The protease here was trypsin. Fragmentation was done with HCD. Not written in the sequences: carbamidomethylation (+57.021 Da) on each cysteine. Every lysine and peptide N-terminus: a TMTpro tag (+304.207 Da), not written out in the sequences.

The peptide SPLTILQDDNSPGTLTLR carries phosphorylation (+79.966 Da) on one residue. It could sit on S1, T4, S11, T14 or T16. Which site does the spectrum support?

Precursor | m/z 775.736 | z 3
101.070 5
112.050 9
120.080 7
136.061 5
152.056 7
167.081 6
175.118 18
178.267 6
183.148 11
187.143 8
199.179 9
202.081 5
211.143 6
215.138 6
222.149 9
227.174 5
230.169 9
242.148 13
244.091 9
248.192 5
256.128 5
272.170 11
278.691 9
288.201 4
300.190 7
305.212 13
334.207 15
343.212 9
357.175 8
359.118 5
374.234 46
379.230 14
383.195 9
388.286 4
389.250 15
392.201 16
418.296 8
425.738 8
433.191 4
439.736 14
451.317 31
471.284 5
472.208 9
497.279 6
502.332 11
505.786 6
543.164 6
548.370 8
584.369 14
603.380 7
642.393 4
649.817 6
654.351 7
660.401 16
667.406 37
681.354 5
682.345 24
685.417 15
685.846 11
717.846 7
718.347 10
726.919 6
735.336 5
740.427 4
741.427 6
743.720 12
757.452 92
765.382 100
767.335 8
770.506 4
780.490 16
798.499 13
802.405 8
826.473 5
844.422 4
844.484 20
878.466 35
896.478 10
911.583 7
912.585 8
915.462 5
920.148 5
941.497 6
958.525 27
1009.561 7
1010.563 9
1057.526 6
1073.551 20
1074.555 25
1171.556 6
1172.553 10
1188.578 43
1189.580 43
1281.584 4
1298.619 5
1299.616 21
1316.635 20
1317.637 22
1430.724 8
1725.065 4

Ion(s) b1 at 472.208 and b3 at 682.345: match for S1, no match for T4. The evidence from b3 at 682.345, y9 at 958.525 and y11 at 1188.578 fits S1 and not S11. Fits S1, not T14: y7 at 757.452, y9 at 958.525 and y11 at 1188.578. Modified at S1: S[Phospho]PLTILQDDNSPGTLTLR.

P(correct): 99%
Fragment annotation: [(175.118, "y1"), (288.201, "y2"), (389.250, "y3"), (502.332, "y4"), (603.380, "y5"), (660.401, "y6"), (757.452, "y7"), (379.230, "y7^2+"), (844.484, "y8"), (958.525, "y9"), (1073.551, "y10"), (1188.578, "y11"), (1316.635, "y12"), (472.208, "b1"), (682.345, "b3"), (896.478, "b5"), (1009.561, "b6"), (642.393, "y6-H2O"), (740.427, "y7-NH3"), (826.473, "y8-H2O"), (941.497, "y9-NH3"), (1171.556, "y11-NH3"), (1298.619, "y12-H2O"), (1299.616, "y12-NH3"), (649.817, "y12-H2O^2+"), (471.284, "b2-H3PO4"), (584.369, "b3-H3PO4"), (685.417, "b4-H3PO4"), (765.382, "b4-H2O"), (798.499, "b5-H3PO4"), (878.466, "b5-H2O"), (911.583, "b6-H3PO4"), (654.351, "a3"), (183.148, "internal PL-CO"), (187.143, "internal LT-CO"), (199.179, "internal IL-CO"), (202.081, "internal NS"), (211.143, "internal PL"), (215.138, "internal LT"), (227.174, "internal IL"), (242.148, "internal LQ"), (244.091, "internal QD"), (256.128, "internal PGT"), (357.175, "internal LQD"), (359.118, "internal QDD"), (101.070, "imm Q"), (305.212, "whole tag"), (912.585, "b6-H3PO4 M+1"), (1010.563, "b6 M+1"), (1074.555, "y10 M+1"), (1189.580, "y11 M+1"), (1317.637, "y12 M+1")]